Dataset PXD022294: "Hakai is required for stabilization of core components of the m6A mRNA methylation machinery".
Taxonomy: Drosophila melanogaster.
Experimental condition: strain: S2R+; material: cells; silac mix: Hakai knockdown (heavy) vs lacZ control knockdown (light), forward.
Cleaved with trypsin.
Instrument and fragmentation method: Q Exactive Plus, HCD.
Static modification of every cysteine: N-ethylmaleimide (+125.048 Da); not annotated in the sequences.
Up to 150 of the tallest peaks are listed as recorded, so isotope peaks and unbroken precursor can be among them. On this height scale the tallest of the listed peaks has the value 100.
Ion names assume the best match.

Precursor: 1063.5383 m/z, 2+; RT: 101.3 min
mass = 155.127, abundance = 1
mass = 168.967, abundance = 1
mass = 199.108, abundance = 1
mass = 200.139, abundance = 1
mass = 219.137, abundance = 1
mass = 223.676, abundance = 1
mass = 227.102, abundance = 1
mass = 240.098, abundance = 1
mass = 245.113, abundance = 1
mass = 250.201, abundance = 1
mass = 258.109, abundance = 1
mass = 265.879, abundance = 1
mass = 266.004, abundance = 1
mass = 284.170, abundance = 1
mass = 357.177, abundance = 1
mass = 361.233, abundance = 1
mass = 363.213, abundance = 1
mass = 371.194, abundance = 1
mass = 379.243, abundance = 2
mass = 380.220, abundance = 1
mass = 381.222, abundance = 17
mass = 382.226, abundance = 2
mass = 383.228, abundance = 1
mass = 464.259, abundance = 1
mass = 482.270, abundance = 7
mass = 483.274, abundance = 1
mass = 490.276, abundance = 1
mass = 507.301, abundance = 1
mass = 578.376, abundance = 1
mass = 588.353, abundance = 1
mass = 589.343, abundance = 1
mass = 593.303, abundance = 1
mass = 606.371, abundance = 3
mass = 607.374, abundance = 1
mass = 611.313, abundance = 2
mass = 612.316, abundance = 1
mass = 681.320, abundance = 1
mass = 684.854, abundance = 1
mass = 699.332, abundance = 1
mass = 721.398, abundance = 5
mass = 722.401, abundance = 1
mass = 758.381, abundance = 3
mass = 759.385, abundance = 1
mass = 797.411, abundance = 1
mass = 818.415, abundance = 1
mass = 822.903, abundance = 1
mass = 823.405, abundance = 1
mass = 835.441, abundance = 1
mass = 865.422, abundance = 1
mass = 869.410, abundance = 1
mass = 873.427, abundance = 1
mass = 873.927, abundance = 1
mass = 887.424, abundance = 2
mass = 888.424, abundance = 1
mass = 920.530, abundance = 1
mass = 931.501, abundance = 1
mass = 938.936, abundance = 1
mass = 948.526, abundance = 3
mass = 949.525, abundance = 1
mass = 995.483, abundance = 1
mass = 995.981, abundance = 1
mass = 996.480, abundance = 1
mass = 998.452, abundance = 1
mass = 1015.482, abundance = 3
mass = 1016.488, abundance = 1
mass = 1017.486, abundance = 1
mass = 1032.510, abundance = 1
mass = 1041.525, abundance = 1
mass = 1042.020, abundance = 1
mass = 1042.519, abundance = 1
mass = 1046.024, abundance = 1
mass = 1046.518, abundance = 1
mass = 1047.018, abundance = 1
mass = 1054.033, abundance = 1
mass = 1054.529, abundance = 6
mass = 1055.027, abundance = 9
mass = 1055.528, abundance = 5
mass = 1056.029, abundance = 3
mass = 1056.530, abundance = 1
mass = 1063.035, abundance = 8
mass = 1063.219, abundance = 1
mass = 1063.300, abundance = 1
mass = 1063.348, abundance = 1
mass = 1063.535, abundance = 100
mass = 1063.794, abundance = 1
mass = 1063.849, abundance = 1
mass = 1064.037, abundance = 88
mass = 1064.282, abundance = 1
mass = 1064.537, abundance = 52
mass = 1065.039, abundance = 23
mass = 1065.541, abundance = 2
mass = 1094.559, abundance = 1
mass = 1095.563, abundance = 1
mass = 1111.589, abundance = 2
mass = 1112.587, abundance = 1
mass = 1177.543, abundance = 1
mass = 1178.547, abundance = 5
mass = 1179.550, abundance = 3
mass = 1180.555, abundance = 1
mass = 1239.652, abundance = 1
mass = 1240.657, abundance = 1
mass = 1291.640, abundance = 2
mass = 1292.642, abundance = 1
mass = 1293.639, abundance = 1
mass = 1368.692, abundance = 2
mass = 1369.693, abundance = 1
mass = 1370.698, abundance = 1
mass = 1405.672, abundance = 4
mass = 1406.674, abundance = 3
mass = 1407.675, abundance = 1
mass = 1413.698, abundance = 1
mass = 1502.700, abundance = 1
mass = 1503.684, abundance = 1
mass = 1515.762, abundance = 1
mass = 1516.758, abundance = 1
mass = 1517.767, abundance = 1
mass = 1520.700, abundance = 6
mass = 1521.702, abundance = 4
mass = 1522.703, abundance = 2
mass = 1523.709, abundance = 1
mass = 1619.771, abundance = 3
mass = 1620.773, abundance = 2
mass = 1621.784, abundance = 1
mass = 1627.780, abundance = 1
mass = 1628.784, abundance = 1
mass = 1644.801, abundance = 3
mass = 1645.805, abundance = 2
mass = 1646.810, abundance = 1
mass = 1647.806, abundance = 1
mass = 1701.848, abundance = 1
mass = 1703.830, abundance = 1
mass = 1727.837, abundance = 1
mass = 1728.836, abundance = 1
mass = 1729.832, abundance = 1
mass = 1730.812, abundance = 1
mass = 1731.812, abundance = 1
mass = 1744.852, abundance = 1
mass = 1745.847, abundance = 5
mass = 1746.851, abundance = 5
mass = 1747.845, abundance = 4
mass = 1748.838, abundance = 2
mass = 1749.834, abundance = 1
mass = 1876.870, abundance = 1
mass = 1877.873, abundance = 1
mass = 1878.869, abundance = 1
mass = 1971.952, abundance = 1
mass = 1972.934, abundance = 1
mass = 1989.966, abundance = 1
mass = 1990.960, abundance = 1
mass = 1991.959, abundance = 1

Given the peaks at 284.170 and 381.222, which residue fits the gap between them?
The gap is 97.052, which matches proline (P), residue mass 97.053.

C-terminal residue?
Lysine, i.e. K.

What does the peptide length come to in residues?
A total of 17 residues.

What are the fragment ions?
y1 +K[+8.0142] 155.127, y2 +E 284.170, y3 +P 381.222, y4 +T 482.270, y5 +E 611.313, y6 +F 758.381, y7 +E 887.424, y8 +Q 1015.482, y9 +Y 1178.547, y10 +L 1291.640, y11 +N 1405.672, y12 +D 1520.700, y13 +V 1619.771, y15 +EQ 1876.870, y15^2 938.936, y16 +L 1989.966, y16^2 995.483, b2 +K[+8.0142]L 250.201, b3 +E 379.243, b4 +Q 507.301, b5 +V 606.371, b6 +D 721.398, b7 +N 835.441, b8 +L 948.526, b9 +Y 1111.589, b10 +Q 1239.652, b11 +E 1368.692, b11^2 684.854, b12 +F 1515.762, b13 +E 1644.801, b13^2 822.903, b14 +T 1745.847, b14^2 873.427, b16 +PE 1971.952, y3-H2O 363.213, y4-H2O 464.259, y5-H2O 593.303, y7-H2O 869.410, y8-NH3 998.452, y12-H2O 1502.700, y12-NH3 1503.684, y14-NH3 1730.812, b3-H2O 361.233, b4-NH3 490.276, b5-NH3 589.343, b7-NH3 818.415, b8-NH3 931.501, b9-NH3 1094.559, b13-NH3 1627.780, b14-H2O 1727.837, a5 578.376, a8 920.530, p-H2O^2 1054.529, p-NH3^2 1055.027, p^2 1063.535, internal TP 199.108, internal PE 227.102, internal EQ-H2O 240.098, internal EQ 258.109, internal EQV 357.177, internal LEQ 371.194, y3 isotope 382.226, y3 2nd isotope 383.228, y4 isotope 483.274, b5 isotope 607.374, y5 isotope 612.316, b6 isotope 722.401, y6 isotope 759.385, b13^2 isotope 823.405, b14^2 isotope 873.927, y7 isotope 888.424, b8 isotope 949.525, y16^2 isotope 995.981, y16^2 2nd isotope 996.480, y8 isotope 1016.488, y8 2nd isotope 1017.486, p-NH3^2 isotope 1055.528, p-NH3^2 2nd isotope 1056.029, p-NH3^2 3rd isotope 1056.530, p^2 isotope 1064.037, p^2 2nd isotope 1064.537, p^2 3rd isotope 1065.039, b9-NH3 isotope 1095.563, b9 isotope 1112.587, y9 isotope 1179.550, y9 2nd isotope 1180.555, b10 isotope 1240.657, y10 isotope 1292.642, y10 2nd isotope 1293.639, b11 isotope 1369.693, b11 2nd isotope 1370.698, y11 isotope 1406.674, y11 2nd isotope 1407.675, b12 isotope 1516.758, b12 2nd isotope 1517.767, y12 isotope 1521.702, y12 2nd isotope 1522.703, y12 3rd isotope 1523.709, y13 isotope 1620.773, y13 2nd isotope 1621.784, b13-NH3 isotope 1628.784, b13 isotope 1645.805, b13 2nd isotope 1646.810, b13 3rd isotope 1647.806, b14-H2O isotope 1728.836, b14-H2O 2nd isotope 1729.832, y14-NH3 isotope 1731.812, b14 isotope 1746.851, b14 2nd isotope 1747.845, b14 3rd isotope 1748.838, y15 isotope 1877.873, y15 2nd isotope 1878.869, y16 isotope 1990.960, y16 2nd isotope 1991.959

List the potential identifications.
K[+8.0142]LEQVDNLYQEFETPEK[+8.0142]
ID confidence: confident

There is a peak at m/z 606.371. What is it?
The peak at m/z 606.371 is assigned to b5, which represents the first 5 residues (KLEQV), charge 1+.

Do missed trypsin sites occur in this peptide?
The peptide contains none.

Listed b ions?
b2, b3, b4, b5, b6, b7, b8, b9, b10, b11, b12, b13, b14 and b16.